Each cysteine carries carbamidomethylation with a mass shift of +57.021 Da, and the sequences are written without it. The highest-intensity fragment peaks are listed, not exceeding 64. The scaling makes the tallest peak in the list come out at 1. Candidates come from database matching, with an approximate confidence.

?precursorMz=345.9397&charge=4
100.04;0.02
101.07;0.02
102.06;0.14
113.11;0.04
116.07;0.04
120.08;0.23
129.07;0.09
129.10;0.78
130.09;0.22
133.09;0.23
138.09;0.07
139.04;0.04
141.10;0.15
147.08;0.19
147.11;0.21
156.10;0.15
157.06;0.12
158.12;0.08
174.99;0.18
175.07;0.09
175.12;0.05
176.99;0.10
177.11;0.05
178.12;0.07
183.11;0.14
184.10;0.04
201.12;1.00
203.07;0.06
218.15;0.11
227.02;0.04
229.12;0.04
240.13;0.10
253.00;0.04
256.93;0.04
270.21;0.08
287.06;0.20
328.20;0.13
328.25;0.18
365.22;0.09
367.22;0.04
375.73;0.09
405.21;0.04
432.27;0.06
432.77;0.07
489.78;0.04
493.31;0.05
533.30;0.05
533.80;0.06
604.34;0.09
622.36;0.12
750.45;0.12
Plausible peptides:
1. DLSSDIKEKFAK (almost certain)
PTMs: none
Chemical formula: C61H101N15O21
Precursor mass error: +0.0 ppm
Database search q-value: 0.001
Observed mass: 1379.730 Da
Order taken from the database: D1-L2
Fragment ions:
102.06  Imm-E
120.08  Imm-F
129.10  y1-H2O
130.09  y1-NH3
147.08  SS-CO internal
147.11  y1
157.06  SS-H2O internal
175.07  SS internal
183.11  y3^2+
201.12  a2
203.07  SD internal
218.15  y2
229.12  b2
365.22  y3
367.22  y6-NH3^2+
375.73  y6^2+
405.21  EKF internal
432.27  y7^2+
489.78  y8^2+
493.31  y4
533.30  y9^2+
533.80  y9^2+ M+1
604.34  y5-H2O
622.36  y5
750.45  y6

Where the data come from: The sample analysed here came from Rattus norvegicus. Sample conditions: method: nanoLC-MS/MS, data-dependent acquisition, label-free. Proteins were digested with trypsin.